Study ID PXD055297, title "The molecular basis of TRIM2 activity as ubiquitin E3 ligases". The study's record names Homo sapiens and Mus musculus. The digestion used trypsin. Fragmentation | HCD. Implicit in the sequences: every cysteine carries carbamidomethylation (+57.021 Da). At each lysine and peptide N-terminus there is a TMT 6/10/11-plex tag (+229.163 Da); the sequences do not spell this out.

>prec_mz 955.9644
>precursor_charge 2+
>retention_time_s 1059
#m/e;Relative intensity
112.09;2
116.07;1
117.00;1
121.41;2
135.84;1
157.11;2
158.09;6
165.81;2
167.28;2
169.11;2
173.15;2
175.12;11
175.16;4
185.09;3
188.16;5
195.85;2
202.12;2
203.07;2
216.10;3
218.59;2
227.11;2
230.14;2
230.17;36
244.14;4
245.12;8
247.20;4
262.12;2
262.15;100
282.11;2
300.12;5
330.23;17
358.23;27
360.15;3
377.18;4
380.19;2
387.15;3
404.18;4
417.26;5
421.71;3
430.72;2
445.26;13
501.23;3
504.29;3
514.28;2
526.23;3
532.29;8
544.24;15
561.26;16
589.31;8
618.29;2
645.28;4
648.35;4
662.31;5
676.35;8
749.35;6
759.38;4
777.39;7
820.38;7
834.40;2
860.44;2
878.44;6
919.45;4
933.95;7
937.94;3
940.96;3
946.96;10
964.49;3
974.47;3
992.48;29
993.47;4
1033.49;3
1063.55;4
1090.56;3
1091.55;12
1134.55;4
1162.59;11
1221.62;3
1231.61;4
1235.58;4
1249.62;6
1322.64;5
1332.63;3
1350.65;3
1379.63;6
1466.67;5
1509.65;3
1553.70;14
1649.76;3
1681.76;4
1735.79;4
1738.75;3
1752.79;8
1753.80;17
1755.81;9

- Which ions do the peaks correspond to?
  175.12 (y1); 262.15 (y2); 377.18 (y3); 561.26 (y5); 662.31 (y6); 749.35 (y7); 820.38 (y8); 919.45 (y9); 1033.49 (y10); 1134.55 (y11); 1235.58 (y12); 618.29 (y12++); 1322.64 (y13); 1379.63 (y14); 1466.67 (y15); 1553.70 (y16); 358.23 (b1); 445.26 (b2); 532.29 (b3); 589.31 (b4); 676.35 (b5); 777.39 (b6); 878.44 (b7); 992.48 (b8); 1091.55 (b9); 1162.59 (b10); 1249.62 (b11); 1350.65 (b12); 1649.76 (b15); 157.11 (y1-H2O); 158.09 (y1-NH3); 244.14 (y2-H2O); 245.12 (y2-NH3); 360.15 (y3-NH3); 544.24 (y5-NH3); 645.28 (y6-NH3); 514.28 (b3-H2O); 759.38 (b6-H2O); 860.44 (b7-H2O); 974.47 (b8-H2O); 1231.61 (b11-H2O); 330.23 (a1); 417.26 (a2); 504.29 (a3); 648.35 (a5); 964.49 (a8); 946.96 (p-H2O++); 185.09 (internal PS); 203.07 (internal SD); 216.10 (internal TN); 282.11 (internal PSD-H2O); 300.12 (internal PSD); 387.15 (internal PSDS); 404.18 (internal STTN); 112.09 (Imm-R-NH3); 230.17 (tag ion)

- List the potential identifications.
  QSSGSTTNVASTPSDSR
Est. probability: 99%
Competing matches: none in contention

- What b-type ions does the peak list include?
  b1, b2, b3, b4, b5, b6, b7, b8, b9, b10, b11, b12 and b15.

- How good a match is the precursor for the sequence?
  The calculated m/z is 955.9663, so the error is -2.0 ppm.